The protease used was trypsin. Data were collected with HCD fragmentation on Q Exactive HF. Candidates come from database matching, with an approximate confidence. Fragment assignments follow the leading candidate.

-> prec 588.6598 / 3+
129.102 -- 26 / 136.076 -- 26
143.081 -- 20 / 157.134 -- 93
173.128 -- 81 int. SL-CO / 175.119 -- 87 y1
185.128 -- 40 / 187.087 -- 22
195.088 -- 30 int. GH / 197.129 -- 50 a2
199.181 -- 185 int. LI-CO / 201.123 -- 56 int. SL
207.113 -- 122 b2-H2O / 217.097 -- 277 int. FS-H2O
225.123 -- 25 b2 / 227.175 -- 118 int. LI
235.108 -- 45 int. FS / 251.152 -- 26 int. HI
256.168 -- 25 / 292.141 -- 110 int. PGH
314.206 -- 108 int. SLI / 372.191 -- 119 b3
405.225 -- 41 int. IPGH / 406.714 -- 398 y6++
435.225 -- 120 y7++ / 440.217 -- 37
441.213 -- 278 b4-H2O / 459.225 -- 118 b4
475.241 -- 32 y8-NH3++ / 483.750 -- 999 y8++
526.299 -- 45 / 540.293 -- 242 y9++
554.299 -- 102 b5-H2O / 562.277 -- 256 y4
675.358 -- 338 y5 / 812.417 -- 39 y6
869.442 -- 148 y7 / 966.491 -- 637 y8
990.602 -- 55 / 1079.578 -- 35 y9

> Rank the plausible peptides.
[Gln->pyro-Glu]-QIFSLIIPGHINC[Carbamidomethyl]IR (confidence 0.99)

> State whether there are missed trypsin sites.
Missed sites: 0.

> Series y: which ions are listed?
y1, y4, y5, y6, y7, y8 and y9.